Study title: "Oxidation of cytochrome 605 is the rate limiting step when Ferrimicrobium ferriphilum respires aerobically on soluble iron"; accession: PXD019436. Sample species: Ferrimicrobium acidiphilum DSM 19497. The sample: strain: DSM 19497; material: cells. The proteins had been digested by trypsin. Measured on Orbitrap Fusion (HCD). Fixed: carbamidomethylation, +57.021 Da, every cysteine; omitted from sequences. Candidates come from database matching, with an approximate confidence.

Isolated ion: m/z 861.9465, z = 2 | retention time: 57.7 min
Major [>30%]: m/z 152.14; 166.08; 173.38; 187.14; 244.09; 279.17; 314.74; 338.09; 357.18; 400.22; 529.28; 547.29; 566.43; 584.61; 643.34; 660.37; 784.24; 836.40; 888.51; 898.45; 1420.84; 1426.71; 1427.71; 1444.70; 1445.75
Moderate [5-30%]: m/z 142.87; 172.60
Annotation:
166.08  y(1)
187.14  a(2)
244.09  internal QD
279.17  y(2)
400.22  b(4)
529.28  b(5)-H2O
547.29  b(5)
643.34  b(6)-NH3
660.37  b(6)
836.40  y(7)
1426.71  b(14)-H2O
1427.71  b(14)-NH3
Sequence: TLNAFLGGLWQDGALF (confidence 90%)
Molecular formula: C82H119N19O22
Precursor error: +0.4 ppm
Explained intensity: 44%
Bond coverage: 6 of 15
Protein: Phage tail sheath protein (FEAC_28460, A0A0D8FR14)
Organism: Ferrimicrobium acidiphilum